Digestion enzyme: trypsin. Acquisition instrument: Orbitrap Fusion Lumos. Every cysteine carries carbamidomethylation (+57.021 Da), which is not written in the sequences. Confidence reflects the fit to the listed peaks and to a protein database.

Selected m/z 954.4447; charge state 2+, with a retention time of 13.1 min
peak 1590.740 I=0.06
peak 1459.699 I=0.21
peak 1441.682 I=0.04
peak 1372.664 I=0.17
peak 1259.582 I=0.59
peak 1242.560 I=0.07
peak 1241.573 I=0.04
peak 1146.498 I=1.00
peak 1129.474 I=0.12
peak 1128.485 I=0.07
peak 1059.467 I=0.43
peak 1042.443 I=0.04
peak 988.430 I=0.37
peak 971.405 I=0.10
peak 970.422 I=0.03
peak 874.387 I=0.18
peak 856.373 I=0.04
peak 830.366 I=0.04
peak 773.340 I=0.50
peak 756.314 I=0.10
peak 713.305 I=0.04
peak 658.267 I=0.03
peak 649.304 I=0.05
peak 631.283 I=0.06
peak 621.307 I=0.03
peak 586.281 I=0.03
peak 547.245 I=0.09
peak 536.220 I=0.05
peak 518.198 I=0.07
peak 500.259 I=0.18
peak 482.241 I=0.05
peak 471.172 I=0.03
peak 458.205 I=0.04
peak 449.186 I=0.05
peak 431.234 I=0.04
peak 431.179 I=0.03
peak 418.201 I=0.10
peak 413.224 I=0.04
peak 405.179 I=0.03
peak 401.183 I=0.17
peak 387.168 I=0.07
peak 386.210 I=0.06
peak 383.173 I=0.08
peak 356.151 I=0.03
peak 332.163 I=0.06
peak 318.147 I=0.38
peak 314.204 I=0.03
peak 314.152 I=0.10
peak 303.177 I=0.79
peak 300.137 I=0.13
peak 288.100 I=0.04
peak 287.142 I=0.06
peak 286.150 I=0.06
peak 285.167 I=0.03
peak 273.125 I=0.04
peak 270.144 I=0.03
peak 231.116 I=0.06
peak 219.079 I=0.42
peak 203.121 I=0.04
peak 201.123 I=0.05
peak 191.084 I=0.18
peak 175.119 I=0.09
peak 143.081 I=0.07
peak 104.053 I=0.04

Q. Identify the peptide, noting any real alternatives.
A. SMVMSLLSANTPEEDQR
Probability: 0.99

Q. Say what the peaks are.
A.
  1146.498 y10
  303.177 y2
  1259.582 y11
  773.340 y6
  1059.467 y9
  219.079 b2
  318.147 b3
  988.430 y8
  1459.699 y13
  874.387 y7
  191.084 a2
  1372.664 y12
  300.137 b3-H2O
  1129.474 y10-NH3
  314.152 internal MSL-H2O
  418.201 y3
  756.314 y6-NH3
  971.405 y8-NH3
  547.245 y4
  175.119 y1
  1128.485 y10-H2O
  1242.560 y11-NH3
  286.150 y2-NH3
  1590.740 y14
  231.116 internal MV
  332.163 internal MSL
  649.304 b6
  536.220 b5
  449.186 b4
  201.123 internal SL
  1241.573 y11-H2O
  203.121 internal MV-CO
  1042.443 y9-NH3
  1441.682 y13-H2O
  856.373 y7-H2O
  104.053 immonium M
  431.234 internal VMSL
  285.167 y2-H2O
  970.422 y8-H2O
  471.172 internal PEED
  314.204 internal SLL
  621.307 a6
  431.179 b4-H2O

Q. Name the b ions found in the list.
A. b2, b3, b4, b5 and b6.

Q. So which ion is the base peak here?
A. m/z 1146.498, ion y10, the last 10 residues (SANTPEEDQR), charge 1+.

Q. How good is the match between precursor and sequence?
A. Calculation gives m/z 954.4455, hence an error of -0.8 ppm.